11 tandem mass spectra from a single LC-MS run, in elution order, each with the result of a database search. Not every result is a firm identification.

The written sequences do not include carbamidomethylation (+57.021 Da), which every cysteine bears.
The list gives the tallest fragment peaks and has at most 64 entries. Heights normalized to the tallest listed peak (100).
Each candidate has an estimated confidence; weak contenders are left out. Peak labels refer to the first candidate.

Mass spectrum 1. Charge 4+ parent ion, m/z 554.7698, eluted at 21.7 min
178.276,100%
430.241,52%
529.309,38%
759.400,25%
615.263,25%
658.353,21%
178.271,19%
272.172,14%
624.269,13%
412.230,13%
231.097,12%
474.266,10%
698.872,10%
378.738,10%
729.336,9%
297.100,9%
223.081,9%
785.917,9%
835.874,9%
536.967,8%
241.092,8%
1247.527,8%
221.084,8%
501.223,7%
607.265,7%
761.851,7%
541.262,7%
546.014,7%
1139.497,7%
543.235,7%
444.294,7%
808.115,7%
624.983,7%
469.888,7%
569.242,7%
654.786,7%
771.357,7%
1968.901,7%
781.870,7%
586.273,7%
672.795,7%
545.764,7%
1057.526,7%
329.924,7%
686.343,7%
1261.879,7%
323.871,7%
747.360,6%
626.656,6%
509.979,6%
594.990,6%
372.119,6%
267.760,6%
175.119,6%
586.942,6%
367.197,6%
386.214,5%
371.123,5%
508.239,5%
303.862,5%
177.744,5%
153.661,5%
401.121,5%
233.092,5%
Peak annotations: 175.12 is y1 +R, 272.17 is y2 +P, 430.24 is y4 +GT, 529.31 is y5 +V, 658.35 is y6 +E, 759.40 is y7 +T, 1247.53 is b12, 624.27 is b12++, 672.80 is b13++ +P, 729.34 is b14++ +L, 412.23 is y4-H2O, 586.27 is b5-H2O, 543.24 is b10-H2O++, 615.26 is b12-H2O++
Leading candidate: EH[Oxidation]LHAPEEGSSGPLTEVGTPR (confidence 0.20); EHLH[Oxidation]APEEGSSGPLTEVGTPR (confidence 0.20); anything else (confidence 0.60)
Same sequence; the site is what is uncertain.

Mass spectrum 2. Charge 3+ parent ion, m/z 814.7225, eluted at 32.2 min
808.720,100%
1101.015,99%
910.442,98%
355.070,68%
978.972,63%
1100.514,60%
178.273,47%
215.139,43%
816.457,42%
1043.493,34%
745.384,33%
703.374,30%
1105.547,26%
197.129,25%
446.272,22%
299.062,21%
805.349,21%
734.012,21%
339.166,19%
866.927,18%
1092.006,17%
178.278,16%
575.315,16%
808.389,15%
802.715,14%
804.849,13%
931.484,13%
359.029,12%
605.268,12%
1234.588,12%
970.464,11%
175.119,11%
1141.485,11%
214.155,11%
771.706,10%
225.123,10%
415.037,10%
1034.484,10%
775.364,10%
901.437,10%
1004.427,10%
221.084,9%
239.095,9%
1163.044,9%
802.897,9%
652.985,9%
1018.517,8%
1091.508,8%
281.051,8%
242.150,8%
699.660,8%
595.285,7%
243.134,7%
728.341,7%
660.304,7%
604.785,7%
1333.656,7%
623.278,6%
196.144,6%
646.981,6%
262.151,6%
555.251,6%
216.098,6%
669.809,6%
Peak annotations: 175.12 is y1 +R, 262.15 is y2 +S, 446.27 is y4 +AL, 575.32 is y5 +E, 703.37 is y6 +Q, 816.46 is y7 +I, 931.48 is y8 +D, 1018.52 is y9 +S, 1105.55 is y10 +S, 1234.59 is y11 +E, 1333.66 is y12 +V, 745.38 is y13++ +R, 802.90 is y14++ +D, 866.93 is y15++ +Q, 910.44 is y16++ +S, 978.97 is y17++ +H, 1043.49 is y18++ +E, 1100.51 is y19++ +N, 734.01 is y19+++, 771.71 is y20+++ +I, 243.13 is b2 +Q[Deamidated]I, 623.28 is b5 +NEH, 555.25 is b9++, 604.79 is b10++ +V, 901.44 is y16-H2O++, 970.46 is y17-NH3++, 1092.01 is y19-NH3++, 225.12 is b2-H2O, 339.17 is b3-H2O, 605.27 is b5-H2O, 660.30 is b11-H2O++, 804.85 is b14-H2O++, 215.14 is a2, 595.29 is a5, 808.72 is precursor-H2O+++, 214.16 is internal-IQ-CO, 216.10 is internal-SQ, 242.15 is internal-IQ, 805.35 is b14-H2O++ 13C, 1101.02 is y19++ 13C
Leading candidate: Q[Deamidated]INEHSQDRVESSDIQEALSR (confidence 0.95)
Bond coverage: 19 of 20; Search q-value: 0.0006; Species: Saccharomyces cerevisiae

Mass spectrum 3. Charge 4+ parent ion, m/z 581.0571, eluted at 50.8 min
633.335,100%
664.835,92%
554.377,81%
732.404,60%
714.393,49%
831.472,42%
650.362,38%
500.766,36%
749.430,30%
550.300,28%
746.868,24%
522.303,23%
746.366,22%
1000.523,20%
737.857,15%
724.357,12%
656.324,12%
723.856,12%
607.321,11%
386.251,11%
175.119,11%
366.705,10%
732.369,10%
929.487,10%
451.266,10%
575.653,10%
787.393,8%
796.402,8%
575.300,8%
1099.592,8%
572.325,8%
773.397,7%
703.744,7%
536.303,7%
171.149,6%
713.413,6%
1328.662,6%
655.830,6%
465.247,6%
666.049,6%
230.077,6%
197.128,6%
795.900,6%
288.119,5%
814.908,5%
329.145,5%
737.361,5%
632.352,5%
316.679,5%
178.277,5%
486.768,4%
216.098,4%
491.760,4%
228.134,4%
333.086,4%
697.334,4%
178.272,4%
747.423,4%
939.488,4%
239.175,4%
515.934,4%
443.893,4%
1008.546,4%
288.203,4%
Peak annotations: none made
Leading candidate: no reliable match

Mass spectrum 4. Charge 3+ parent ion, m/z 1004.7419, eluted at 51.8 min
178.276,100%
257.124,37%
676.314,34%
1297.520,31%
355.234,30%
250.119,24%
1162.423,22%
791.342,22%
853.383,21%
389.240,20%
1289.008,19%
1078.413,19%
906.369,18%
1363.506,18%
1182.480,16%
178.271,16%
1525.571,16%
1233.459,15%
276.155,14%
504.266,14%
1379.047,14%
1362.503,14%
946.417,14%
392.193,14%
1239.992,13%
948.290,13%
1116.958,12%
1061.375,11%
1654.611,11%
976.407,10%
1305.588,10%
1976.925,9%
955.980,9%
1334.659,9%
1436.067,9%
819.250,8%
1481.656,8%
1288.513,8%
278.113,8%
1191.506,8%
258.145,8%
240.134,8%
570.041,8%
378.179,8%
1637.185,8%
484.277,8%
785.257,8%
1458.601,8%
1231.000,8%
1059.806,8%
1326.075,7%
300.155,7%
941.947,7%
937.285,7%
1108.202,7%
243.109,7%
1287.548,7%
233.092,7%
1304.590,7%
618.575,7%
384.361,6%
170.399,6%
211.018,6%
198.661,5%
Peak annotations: 276.16 is y2 +EK, 389.24 is y3 +L, 504.27 is y4 +D, 676.31 is y6 +GD, 791.34 is y7 +D, 906.37 is y8 +D, 1078.41 is y10 +GD, 1191.51 is y11 +L, 1304.59 is y12 +L, 1182.48 is y21++, 1239.99 is y22++ +D, 257.12 is b3 +AAN, 258.15 is y2-H2O, 1287.55 is y12-NH3, 1231.00 is y22-H2O++, 1288.51 is y23-NH3++, 1289.01 is y23-NH3++ 13C, 1305.59 is y12 13C
Leading candidate: AANYNDDQDDADERDLLGDDDGDDLEK (confidence 0.90)
Bond coverage: 12 of 26; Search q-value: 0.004; Species: Saccharomyces cerevisiae

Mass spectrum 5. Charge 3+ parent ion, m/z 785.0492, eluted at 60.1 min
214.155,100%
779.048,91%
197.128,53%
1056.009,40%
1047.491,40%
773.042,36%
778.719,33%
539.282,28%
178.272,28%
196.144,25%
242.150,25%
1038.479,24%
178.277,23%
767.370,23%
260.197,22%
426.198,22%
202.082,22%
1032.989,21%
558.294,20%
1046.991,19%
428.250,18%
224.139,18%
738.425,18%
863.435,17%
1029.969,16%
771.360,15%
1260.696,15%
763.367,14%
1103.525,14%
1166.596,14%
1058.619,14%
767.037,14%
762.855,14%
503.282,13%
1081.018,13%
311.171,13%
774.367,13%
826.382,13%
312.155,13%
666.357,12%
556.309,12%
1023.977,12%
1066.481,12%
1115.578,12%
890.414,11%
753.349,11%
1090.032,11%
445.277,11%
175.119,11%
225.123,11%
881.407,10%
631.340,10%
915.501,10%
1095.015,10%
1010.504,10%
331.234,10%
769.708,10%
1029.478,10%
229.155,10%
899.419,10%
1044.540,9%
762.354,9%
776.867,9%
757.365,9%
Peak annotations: 260.20 is y2 +LK, 331.23 is y3 +A, 445.28 is y4 +N, 631.34 is y6 +GE, 915.50 is y8 +QR, 1044.54 is y9 +E, 1115.58 is y10 +A, 558.29 is y10++, 771.36 is y14++, 899.42 is y16++ +QQ, 242.15 is b2 +QI, 556.31 is b5 +SNL, 890.41 is b16++, 428.25 is y4-NH3, 762.35 is y14-H2O++, 826.38 is y15-H2O++, 224.14 is b2-H2O, 225.12 is b2-NH3, 311.17 is b3-H2O, 312.16 is b3-NH3, 426.20 is b4-NH3, 539.28 is b5-NH3, 666.36 is b6-H2O, 881.41 is b16-H2O++, 1038.48 is b19-H2O++, 1095.02 is b20-H2O++, 214.16 is a2, 779.05 is precursor-H2O+++, 202.08 is internal-SN, 762.86 is y14-H2O++ 13C
Leading candidate: QISNLQQSISDAEQRGENALK with an aluminium ion in place of three protons (+23.958 Da); the site is not settled (confidence 0.90)
Species: Homo sapiens

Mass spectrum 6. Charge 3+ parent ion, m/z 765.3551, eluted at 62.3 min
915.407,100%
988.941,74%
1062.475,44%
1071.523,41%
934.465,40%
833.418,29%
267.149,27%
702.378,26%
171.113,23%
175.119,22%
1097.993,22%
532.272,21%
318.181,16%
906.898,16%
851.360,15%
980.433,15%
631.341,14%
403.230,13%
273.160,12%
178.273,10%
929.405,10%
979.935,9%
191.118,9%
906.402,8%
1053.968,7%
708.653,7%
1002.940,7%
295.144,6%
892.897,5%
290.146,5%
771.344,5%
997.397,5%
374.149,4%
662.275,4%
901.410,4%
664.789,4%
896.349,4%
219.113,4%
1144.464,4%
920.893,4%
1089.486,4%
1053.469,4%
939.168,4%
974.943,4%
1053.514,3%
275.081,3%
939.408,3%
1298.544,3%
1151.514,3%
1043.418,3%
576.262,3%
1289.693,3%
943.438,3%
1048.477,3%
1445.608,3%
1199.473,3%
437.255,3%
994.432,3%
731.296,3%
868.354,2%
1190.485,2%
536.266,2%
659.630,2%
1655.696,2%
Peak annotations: 175.12 is y1 +R, 290.15 is y2 +D, 403.23 is y3 +I, 532.27 is y4 +E, 631.34 is y5 +V, 702.38 is y6 +A, 833.42 is y7 +M, 934.47 is y8 +T, 1071.52 is y9 +H, 536.27 is y9++, 664.79 is y11++ +CD[Dehydrated], 771.34 is y13++ +NV, 851.36 is y14++ +C, 915.41 is y15++ +K, 988.94 is y16++ +F, 659.63 is y16+++, 1062.48 is y17++ +F, 708.65 is y17+++, 1097.99 is y18++ +A, 171.11 is b2 +VA, 318.18 is b3 +F, 1053.51 is y9-H2O, 1151.51 is y10-NH3, 576.26 is y10-NH3++, 906.40 is y15-H2O++, 906.90 is y15-NH3++, 979.94 is y16-H2O++, 980.43 is y16-NH3++, 1053.47 is y17-H2O++, 1053.97 is y17-NH3++, 1089.49 is y18-NH3++, 191.12 is internal-AF-CO, 219.11 is internal-AF, 267.15 is internal-FF-CO, 275.08 is internal-CN, 295.14 is internal-FF, 374.15 is internal-CNV
Leading candidate: VAFFKCNVCD[Dehydrated]HTMAVEIDR (confidence 0.90)
Bond coverage: 16 of 18; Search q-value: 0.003; Species: Saccharomyces cerevisiae

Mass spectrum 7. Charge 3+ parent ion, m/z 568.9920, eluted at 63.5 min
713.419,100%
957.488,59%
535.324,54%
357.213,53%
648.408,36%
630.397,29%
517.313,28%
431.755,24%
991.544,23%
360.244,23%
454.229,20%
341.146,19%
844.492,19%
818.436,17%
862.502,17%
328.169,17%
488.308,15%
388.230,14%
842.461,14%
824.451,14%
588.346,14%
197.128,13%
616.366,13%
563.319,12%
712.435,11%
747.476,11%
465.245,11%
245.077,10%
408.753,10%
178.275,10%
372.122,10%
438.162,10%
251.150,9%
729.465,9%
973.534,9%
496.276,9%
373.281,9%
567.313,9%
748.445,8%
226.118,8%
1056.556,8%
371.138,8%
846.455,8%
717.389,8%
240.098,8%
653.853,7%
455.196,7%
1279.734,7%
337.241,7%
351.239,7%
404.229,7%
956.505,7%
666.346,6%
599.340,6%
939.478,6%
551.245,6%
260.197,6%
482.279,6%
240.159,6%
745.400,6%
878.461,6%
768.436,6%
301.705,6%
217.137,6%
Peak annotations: 535.32 is y5, 648.41 is y6 +L, 747.48 is y7 +V, 1056.56 is b9, 404.23 is y4-H2O
Leading candidate: FKSHTDQLVLIFAGK isolated at M+1 (confidence 0.35); anything else (confidence 0.65)

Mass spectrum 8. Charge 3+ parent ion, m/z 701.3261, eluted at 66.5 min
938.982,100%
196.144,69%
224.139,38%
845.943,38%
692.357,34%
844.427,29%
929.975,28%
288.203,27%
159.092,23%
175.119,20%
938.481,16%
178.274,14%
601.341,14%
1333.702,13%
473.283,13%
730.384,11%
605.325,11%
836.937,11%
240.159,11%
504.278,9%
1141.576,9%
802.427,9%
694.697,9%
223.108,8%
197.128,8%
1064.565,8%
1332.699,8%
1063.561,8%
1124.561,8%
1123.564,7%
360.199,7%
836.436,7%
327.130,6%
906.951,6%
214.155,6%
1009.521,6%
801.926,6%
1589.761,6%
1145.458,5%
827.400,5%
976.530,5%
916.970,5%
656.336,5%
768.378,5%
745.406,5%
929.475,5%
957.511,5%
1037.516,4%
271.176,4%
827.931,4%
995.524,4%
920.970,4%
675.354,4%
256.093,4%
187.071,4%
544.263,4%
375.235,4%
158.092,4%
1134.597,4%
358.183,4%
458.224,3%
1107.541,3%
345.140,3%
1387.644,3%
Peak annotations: 175.12 is y1 +R, 360.20 is y3 +NA, 473.28 is y4 +L, 601.34 is y5 +Q, 730.38 is y6 +E, 844.43 is y7 +N, 957.51 is y8 +I, 1387.64 is y12, 187.07 is b2 +GE, 345.14 is b4 +SA, 458.22 is b5 +I, 1145.46 is b11, 158.09 is y1-NH3, 827.40 is y7-NH3, 256.09 is b3-H2O, 327.13 is b4-H2O
Leading candidate: GESAIEQGEDEINEQLNAR (confidence 0.99)
Bond coverage: 11 of 18; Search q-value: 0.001; Species: Saccharomyces cerevisiae

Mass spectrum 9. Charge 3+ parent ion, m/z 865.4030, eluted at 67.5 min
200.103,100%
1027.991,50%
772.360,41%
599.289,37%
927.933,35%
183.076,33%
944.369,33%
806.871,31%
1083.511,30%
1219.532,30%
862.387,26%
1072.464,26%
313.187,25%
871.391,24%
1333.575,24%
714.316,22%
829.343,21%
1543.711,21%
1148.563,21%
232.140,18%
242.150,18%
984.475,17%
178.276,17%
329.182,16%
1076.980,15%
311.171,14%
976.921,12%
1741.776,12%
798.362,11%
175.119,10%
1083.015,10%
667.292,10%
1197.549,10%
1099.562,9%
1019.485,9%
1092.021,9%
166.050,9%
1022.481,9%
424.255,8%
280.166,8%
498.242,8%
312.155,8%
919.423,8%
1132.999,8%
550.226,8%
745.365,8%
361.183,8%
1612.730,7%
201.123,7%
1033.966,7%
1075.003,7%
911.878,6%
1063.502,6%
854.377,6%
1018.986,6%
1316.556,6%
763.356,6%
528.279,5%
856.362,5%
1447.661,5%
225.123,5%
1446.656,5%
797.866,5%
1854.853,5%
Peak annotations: 175.12 is y1 +R, 232.14 is y2 +G, 361.18 is y3 +E, 498.24 is y4 +H, 599.29 is y5 +T, 714.32 is y6 +D, 829.34 is y7 +D, 944.37 is y8 +D, 1072.46 is y9 +K, 1219.53 is y10 +F, 1333.58 is y11 +N, 667.29 is y11++, 1446.66 is y12 +L, 1543.71 is y13 +P, 772.36 is y13++, 976.92 is y16++ +IES[Phospho], 1076.98 is y18++ +SI, 1197.55 is y20++ +LQ, 200.10 is b2 +AQ, 313.19 is b3 +L, 528.28 is b5 +QS, 1316.56 is y11-NH3, 763.36 is y13-H2O++, 1612.73 is y14-H3PO4, 806.87 is y14-H3PO4++, 1741.78 is y15-H3PO4, 871.39 is y15-H3PO4++, 1854.85 is y16-H3PO4, 927.93 is y16-H3PO4++, 984.48 is y17-H3PO4++, 1027.99 is y18-H3PO4++, 1092.02 is y19-H3PO4++, 1148.56 is y20-H3PO4++, 183.08 is b2-NH3, 201.12 is internal-SI, 242.15 is internal-QL, 311.17 is internal-LQS-H2O, 329.18 is internal-LQS, 1447.66 is y12 13C
Leading candidate: AQLQSIIES[Phospho]PLNFKDDDTHEGR isolated at M+1 (confidence 0.99)
Bond coverage: 18 of 21; Species: Saccharomyces cerevisiae

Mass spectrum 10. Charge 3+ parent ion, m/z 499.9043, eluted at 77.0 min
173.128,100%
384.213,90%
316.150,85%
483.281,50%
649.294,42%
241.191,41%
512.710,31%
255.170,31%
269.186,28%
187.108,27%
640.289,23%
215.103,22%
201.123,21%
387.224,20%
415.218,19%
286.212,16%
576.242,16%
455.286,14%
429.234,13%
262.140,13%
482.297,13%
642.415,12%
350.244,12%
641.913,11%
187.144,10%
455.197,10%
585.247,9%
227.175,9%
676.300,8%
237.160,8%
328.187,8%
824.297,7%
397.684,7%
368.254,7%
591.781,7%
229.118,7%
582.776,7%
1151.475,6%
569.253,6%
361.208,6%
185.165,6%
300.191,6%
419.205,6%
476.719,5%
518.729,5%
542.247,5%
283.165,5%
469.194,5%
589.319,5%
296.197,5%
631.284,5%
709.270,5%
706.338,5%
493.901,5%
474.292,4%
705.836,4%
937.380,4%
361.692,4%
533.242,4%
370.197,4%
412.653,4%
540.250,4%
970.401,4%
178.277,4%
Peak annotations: 262.14 is y2 +DK, 361.21 is y3 +V, 474.29 is y4 +L, 589.32 is y5 +D, 970.40 is y8 +LD[Cation:Ca]D, 542.25 is y9++ +I, 591.78 is y10++ +V, 649.29 is y11++ +D, 705.84 is y12++ +I, 201.12 is b2 +SI, 316.15 is b3 +D, 415.22 is b4 +V, 533.24 is y9-H2O++, 582.78 is y10-H2O++, 640.29 is y11-H2O++, 173.13 is a2, 387.22 is a4, 493.90 is precursor-H2O+++, 328.19 is internal-IDV, 706.34 is y12++ 13C
Leading candidate: SIDVILDDDLVDK, carrying a calcium ion in place of two protons (+37.947 Da) at an undetermined site (confidence 0.90)
Species: Saccharomyces cerevisiae

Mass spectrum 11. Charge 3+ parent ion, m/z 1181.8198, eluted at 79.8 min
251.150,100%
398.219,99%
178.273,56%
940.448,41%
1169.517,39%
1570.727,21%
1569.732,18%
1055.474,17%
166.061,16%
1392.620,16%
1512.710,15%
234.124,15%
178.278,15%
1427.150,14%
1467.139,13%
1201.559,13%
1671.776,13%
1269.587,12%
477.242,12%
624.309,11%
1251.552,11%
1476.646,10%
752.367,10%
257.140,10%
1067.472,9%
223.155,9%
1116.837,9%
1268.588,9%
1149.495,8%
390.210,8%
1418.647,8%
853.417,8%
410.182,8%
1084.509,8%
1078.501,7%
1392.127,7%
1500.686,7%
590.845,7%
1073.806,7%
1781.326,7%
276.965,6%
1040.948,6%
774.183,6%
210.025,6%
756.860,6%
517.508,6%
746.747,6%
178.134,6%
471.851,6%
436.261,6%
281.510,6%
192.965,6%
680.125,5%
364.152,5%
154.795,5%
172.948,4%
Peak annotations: 390.21 is y3 +SQR, 477.24 is y4 +S, 624.31 is y5 +F, 752.37 is y6 +Q, 853.42 is y7 +T, 940.45 is y8 +S, 1055.47 is y9 +D, 1169.52 is y10 +N, 1268.59 is y11 +V, 1512.71 is y13 +PF, 756.86 is y13++, 1569.73 is y14 +G, 251.15 is b2 +LH, 398.22 is b3 +F, 1251.55 is y11-NH3, 1084.51 is y20-H3PO4++, 1201.56 is y22-H3PO4++, 223.16 is a2, 1269.59 is y11 13C, 1570.73 is y14 13C
Leading candidate: LHFPS[Phospho]SS[Phospho]QPHVS[Phospho]NSQTGPFVNDSTQFSSQR (confidence 0.25); LHFPS[Phospho]S[Phospho]SQPHVS[Phospho]NSQTGPFVNDSTQFSSQR (confidence 0.20); LHFPSS[Phospho]S[Phospho]QPHVS[Phospho]NSQTGPFVNDSTQFSSQR (confidence 0.20); LHFPS[Phospho]SS[Phospho]QPHVSNS[Phospho]QTGPFVNDSTQFSSQR (confidence 0.10); anything else (confidence 0.25)
Same sequence; the site is what is uncertain.

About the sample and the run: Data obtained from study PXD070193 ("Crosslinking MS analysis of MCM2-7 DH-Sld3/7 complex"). Species: Saccharomyces cerevisiae. Experimental condition: run type: fraction series; material: purified MCM2-7 double hexamer-Sld3/Sld7 protein complex; treatment: BS3 crosslinking; dose: 5 mM BS3; extract: tryptic peptides, size exclusion enriched crosslinked peptides; fraction: SEC fraction 9. Enzymatic digestion was performed using trypsin. What were the spectra measured on? Orbitrap Fusion Lumos.